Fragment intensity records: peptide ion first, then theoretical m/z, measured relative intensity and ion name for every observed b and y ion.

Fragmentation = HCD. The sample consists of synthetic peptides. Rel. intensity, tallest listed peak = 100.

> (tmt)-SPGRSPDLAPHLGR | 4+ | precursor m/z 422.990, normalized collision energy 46
-----
175.1190;22 = y(1)
232.1404;14 = y(2)
241.6453;11 = y(4)++
314.1924;17 = b(4)++
317.2022;20 = b(1)
345.2245;29 = y(3)
357.7084;7 = b(5)++
463.7483;100 = b(7)++
471.2765;6 = b(3)
482.2834;17 = y(4)
520.2903;6 = b(8)++
555.8089;2 = b(9)++
579.3362;10 = y(5)
650.3733;2 = y(6)
926.4893;4 = b(7)
-----

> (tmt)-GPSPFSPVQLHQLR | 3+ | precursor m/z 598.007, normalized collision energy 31
-----
175.1190;12 = y(1)
277.1639;14 = y(4)++
287.1917;1 = b(1)
288.2030;11 = y(2)
333.7059;7 = y(5)++
397.7352;2 = y(6)++
416.2616;17 = y(3)
447.2694;9 = y(7)++
471.2765;68 = b(3)
495.7958;72 = y(8)++
539.3118;19 = y(9)++
553.3205;52 = y(4)
666.4045;42 = y(5)
688.8798;4 = b(11)++
715.3976;53 = b(5)
752.9091;4 = b(12)++
753.4148;6 = y(13)++
794.4631;78 = y(6)
802.4297;100 = b(6)
809.4512;9 = b(13)++
893.5316;27 = y(7)
990.5844;69 = y(8)
998.5508;16 = b(8)
1077.6163;22 = y(9)
1126.6094;9 = b(9)
1224.6848;2 = y(10)
1239.6935;4 = b(10)
-----

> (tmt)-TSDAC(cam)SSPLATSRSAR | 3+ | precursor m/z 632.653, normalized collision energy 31
-----
175.1190;31 = y(1)
246.1561;2 = y(2)
288.6642;3 = y(5)++
331.2179;9 = b(1)
333.1881;6 = y(3)
339.1881;1 = y(6)++
374.7067;3 = y(7)++
418.2499;3 = b(2)
479.7751;21 = y(9)++
523.2911;5 = y(10)++
533.2769;57 = b(3)
566.8071;4 = y(11)++
576.3212;3 = y(5)
604.3140;18 = b(4)
646.8224;4 = y(12)++
677.3689;4 = y(6)
682.3410;100 = y(13)++
739.8544;5 = y(14)++
748.4060;7 = y(7)
764.3446;11 = b(5)
782.3854;7 = b(13)++
783.3705;20 = y(15)++
825.9014;5 = b(14)++
851.3766;11 = b(6)
861.4199;39 = b(15)++
938.4087;30 = b(7)
958.5428;9 = y(9)
1148.5455;2 = b(9)
-----

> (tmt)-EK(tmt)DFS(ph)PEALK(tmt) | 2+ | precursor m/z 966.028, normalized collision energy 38
-----
359.2128;10 = b(1)
376.2757;77 = y(1)
489.3598;32 = y(2)
560.3969;43 = y(3)
689.4395;3 = y(4)
716.4707;14 = b(2)
721.8521;2 = b(8)++
786.4922;100 = y(5)
831.4976;79 = b(3)
978.5660;13 = b(4)
1100.5591;5 = y(7)
-----

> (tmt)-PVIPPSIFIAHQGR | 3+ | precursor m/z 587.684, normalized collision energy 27
-----
175.1190;4 = y(1)
232.1404;6 = y(2)
249.1326;12 = y(4)++
284.6512;11 = y(5)++
341.1932;17 = y(6)++
360.1990;12 = y(3)
414.7274;33 = y(7)++
426.2914;12 = b(2)
471.2694;8 = y(8)++
497.2579;43 = y(4)
539.3754;100 = b(3)
563.3118;5 = y(10)++
568.2950;68 = y(5)
611.8382;48 = y(11)++
636.4282;2 = b(4)
668.3802;1 = y(12)++
681.3791;42 = y(6)
701.4265;4 = b(11)++
765.4557;3 = b(12)++
793.9664;2 = b(13)++
820.5130;24 = b(6)
828.4475;37 = y(7)
933.5970;32 = b(7)
941.5316;5 = y(8)
1028.5636;6 = y(9)
1080.6655;11 = b(8)
1125.6163;6 = y(10)
1193.7495;2 = b(9)
1222.6691;2 = y(11)
-----

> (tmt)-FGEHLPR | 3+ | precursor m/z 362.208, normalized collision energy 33
-----
175.1190;62 = y(1)
261.6610;21 = y(4)++
272.1717;100 = y(2)
350.6844;22 = b(4)++
354.6930;3 = y(6)++
377.2386;16 = b(1)
385.2558;49 = y(3)
434.2601;34 = b(2)
522.3147;10 = y(4)
563.3027;84 = b(3)
700.3616;7 = b(4)
708.3787;4 = y(6)
-----

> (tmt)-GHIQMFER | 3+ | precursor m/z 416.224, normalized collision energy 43
-----
175.1190;48 = y(1)
212.6289;8 = b(2)++
226.1186;5 = y(3)++
287.1917;100 = b(1)
304.1616;7 = y(2)
333.2003;2 = b(4)++
424.2506;76 = b(2)
451.2299;11 = y(3)
537.3347;7 = b(3)
582.2704;8 = y(4)
710.3290;3 = y(5)
-----

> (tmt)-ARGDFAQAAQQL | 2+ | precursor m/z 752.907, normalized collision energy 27
-----
132.1019;2 = y(1)
260.1605;23 = y(2)
301.2073;1 = b(1)
388.2191;9 = y(3)
424.2348;2 = b(6)++
457.3084;2 = b(2)
459.2562;3 = y(4)
488.2641;10 = b(7)++
523.7827;19 = b(8)++
530.2933;3 = y(5)
559.3012;28 = b(9)++
623.3305;74 = b(10)++
629.3568;17 = b(4)
658.3519;2 = y(6)
687.3598;100 = b(11)++
776.4252;3 = b(5)
847.4623;4 = b(6)
876.4574;2 = y(8)
975.5209;6 = b(7)
1046.5581;7 = b(8)
1117.5952;12 = b(9)
1245.6538;12 = b(10)
-----

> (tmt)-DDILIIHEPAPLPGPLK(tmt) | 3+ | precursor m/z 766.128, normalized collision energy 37
-----
293.7099;7 = y(3)++
322.2206;2 = y(4)++
345.1971;2 = b(1)
370.7470;22 = y(5)++
376.2757;18 = y(1)
427.2891;2 = y(6)++
460.2241;12 = b(2)
475.8155;2 = y(7)++
489.3598;3 = y(2)
525.3133;23 = b(7)++
559.8604;2 = y(9)++
573.3082;12 = b(3)
586.4125;18 = y(3)
589.8346;29 = b(8)++
638.3610;13 = b(9)++
643.4340;16 = y(4)
673.8795;12 = b(10)++
686.3922;45 = b(4)
692.9111;1 = y(11)++
722.4059;1 = b(11)++
740.4868;100 = y(5)
778.9479;2 = b(12)++
799.4763;63 = b(5)
853.5709;5 = y(6)
912.5604;53 = b(6)
950.6236;18 = y(7)
1021.6607;4 = y(8)
1049.6193;6 = b(7)
1118.7135;13 = y(9)
1178.6619;7 = b(8)
-----

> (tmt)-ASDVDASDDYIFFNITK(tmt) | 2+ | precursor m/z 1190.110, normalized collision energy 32
-----
301.2073;25 = b(1)
376.2757;50 = y(1)
388.2393;9 = b(2)
477.3234;62 = y(2)
503.2663;86 = b(3)
590.4075;26 = y(3)
602.3347;28 = b(4)
704.4504;41 = y(4)
717.3616;100 = b(5)
788.3987;22 = b(6)
851.5188;36 = y(5)
875.4308;8 = b(7)
990.4578;33 = b(8)
998.5872;41 = y(6)
1105.4846;47 = b(9)
1111.6713;12 = y(7)
1268.5480;24 = b(10)
1274.7346;24 = y(8)
1381.6321;20 = b(11)
1389.7616;13 = y(9)
1504.7885;4 = y(10)
1528.7004;7 = b(12)
1591.8206;4 = y(11)
1662.8577;11 = y(12)
-----

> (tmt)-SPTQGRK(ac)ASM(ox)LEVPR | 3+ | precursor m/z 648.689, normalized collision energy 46
-----
175.1190;87 = y(1)
272.1717;94 = y(2)
317.2022;100 = b(1)
371.2401;77 = y(3)
414.2550;2 = b(2)
428.7455;20 = b(6)++
500.2827;30 = y(4)
513.7983;8 = b(7)++
515.3027;31 = b(3)
549.3169;11 = b(8)++
592.8329;32 = b(9)++
613.3668;26 = y(5)
643.3613;23 = b(4)
666.3506;11 = b(10)++
700.3827;16 = b(5)
856.4838;39 = b(6)
1026.5894;3 = b(7)
-----

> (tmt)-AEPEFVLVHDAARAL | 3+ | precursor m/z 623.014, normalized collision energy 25
-----
132.1019;2 = y(1)
203.1390;1 = y(2)
301.2073;1 = b(1)
359.2401;4 = y(3)
377.2037;100 = y(7)++
426.7379;36 = y(8)++
430.2499;9 = b(2)
483.2800;27 = y(9)++
501.3144;26 = y(5)
532.8142;7 = y(10)++
606.3484;12 = y(11)++
616.3413;52 = y(6)
626.3504;26 = b(9)++
656.3453;26 = b(4)
683.8638;18 = b(10)++
719.3961;9 = y(13)++
753.4002;71 = y(7)
754.9009;3 = b(12)++
783.9174;3 = y(14)++
803.4137;33 = b(5)
852.4686;25 = y(8)
902.4821;35 = b(6)
965.5527;12 = y(9)
1015.5662;20 = b(7)
1064.6211;2 = y(10)
1114.6345;19 = b(8)
-----

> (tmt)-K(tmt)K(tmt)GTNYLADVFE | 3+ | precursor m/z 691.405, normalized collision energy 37
-----
148.0604;16 = y(1)
295.1288;33 = y(2)
472.8466;2 = b(2)++
551.8812;2 = b(4)++
587.4281;2 = b(1)
608.9026;14 = b(5)++
690.4343;17 = b(6)++
746.9764;14 = b(7)++
782.4949;8 = b(8)++
840.0084;100 = b(9)++
889.5426;3 = b(10)++
-----